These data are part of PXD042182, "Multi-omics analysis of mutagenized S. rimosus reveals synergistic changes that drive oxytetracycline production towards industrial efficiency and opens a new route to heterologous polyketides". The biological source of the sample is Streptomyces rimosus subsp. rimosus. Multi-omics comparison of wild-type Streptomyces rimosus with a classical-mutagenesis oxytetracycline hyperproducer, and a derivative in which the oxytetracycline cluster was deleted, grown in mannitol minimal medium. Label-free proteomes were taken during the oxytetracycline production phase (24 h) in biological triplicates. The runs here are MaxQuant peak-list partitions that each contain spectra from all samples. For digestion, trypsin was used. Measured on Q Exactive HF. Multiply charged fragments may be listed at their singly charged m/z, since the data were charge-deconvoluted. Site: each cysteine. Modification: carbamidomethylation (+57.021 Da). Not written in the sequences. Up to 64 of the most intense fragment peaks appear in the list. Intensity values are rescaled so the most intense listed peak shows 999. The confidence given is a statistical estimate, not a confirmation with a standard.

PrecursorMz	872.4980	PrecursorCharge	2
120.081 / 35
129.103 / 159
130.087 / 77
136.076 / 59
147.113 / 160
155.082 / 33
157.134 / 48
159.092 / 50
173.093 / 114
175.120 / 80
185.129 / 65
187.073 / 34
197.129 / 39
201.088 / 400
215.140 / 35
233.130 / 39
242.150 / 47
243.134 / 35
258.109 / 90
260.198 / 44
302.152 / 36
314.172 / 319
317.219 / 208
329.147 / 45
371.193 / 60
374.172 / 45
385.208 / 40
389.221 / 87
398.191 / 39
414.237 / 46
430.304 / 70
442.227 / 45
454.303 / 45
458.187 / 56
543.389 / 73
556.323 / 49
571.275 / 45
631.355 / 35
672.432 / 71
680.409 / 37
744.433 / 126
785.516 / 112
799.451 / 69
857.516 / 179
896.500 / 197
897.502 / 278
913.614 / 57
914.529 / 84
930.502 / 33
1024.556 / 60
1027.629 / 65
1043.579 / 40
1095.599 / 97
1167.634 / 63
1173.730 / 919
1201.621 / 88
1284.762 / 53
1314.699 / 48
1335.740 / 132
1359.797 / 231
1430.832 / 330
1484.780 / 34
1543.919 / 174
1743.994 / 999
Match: AELAGEPYKLELIGLK
ID confidence: almost certain
Modified residues: none
Chemical formula: C81H134N18O24
Calculated monoisotopic mass: 1742.9818 Da
Precursor error: -0.2 ppm
Share of listed intensity explained: 75%
Bonds covered: 13 of 15
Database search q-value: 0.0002
Measured neutral mass: 1742.981 Da
Residues whose order the peaks leave open: A1-E2, P7-Y8
Peak assignments: 1743.99 p, 1173.73 y10, 201.09 b2, 1430.83 y13, 314.17 b3, 1359.80 y12, 317.22 y3, 1543.92 y14, 147.11 y1, 129.10 y1-18, 744.43 internal PYKLEL, 173.09 a2, 785.52 y7, 258.11 internal AGE, 1201.62 b11, 389.22 internal PYK, 130.09 y1-17, 543.39 y5, 672.43 y6, 430.30 y4, 799.45 b15^2, 185.13 internal LA, 371.19 internal ELAG, 136.08 imm Y, 913.61 y8, 1284.76 y11-18, 1314.70 b12, 157.13 internal LA-28, 242.15 internal LAG, 414.24 a5, 571.28 b6, 442.23 b5, 260.20 y2, 385.21 b4, 215.14 internal EL-28, 243.13 internal EL, 187.07 internal GE